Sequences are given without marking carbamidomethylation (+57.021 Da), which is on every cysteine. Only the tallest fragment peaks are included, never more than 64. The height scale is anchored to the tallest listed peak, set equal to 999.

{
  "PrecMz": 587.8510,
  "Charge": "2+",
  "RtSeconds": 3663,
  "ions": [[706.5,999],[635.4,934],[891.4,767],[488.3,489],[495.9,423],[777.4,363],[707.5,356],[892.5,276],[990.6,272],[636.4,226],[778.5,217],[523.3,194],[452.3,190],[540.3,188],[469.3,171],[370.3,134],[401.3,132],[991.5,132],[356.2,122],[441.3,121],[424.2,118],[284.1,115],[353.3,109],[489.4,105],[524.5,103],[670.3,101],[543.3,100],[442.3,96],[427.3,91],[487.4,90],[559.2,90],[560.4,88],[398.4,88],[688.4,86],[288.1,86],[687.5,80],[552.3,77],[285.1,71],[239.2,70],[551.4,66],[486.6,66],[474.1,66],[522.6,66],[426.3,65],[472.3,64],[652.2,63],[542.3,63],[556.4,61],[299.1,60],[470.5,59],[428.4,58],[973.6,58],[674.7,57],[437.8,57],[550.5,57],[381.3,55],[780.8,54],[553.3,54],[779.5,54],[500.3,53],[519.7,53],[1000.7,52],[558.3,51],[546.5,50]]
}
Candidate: LAVNAAFSLLR, probability 0.99
Modified residues: none
Calculated monoisotopic mass: 1173.6870 Da
Explained intensity: 74%
Species: Trypanosoma cruzi
Neutral mass: 1173.687 Da
Order taken from the database: L1-A2, L10-R11
Ion assignments: y2 = 288.1 | y3 = 401.3 | y4 = 488.3 | y5 = 635.4 | y6 = 706.5 | y7 = 777.4 | y8 = 891.4 | y9 = 990.6 | y9(2+) = 495.9 | b3 = 284.1 | b4 = 398.4 | b5 = 469.3 | b6 = 540.3 | b7 = 687.5 | y6-H2O = 688.4 | y9-NH3 = 973.6 | b4-NH3 = 381.3 | b5-NH3 = 452.3 | b6-NH3 = 523.3 | b7-NH3 = 670.3 | a4 = 370.3 | a5 = 441.3 | y4 13C = 489.4 | y5 13C = 636.4 | y6 13C = 707.5 | y7 13C = 778.5 | y8 13C = 892.5 | y9 13C = 991.5

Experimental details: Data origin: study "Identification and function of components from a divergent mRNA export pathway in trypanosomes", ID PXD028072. The sample originates from Trypanosoma cruzi Dm28c. Conditions of this sample: strain: Dm28c; genotype: wild type. The protease used was trypsin. Measurements were performed with LTQ Orbitrap XL ETD as the instrument. Low-resolution MS/MS; allow 0.5 m/z on fragment masses.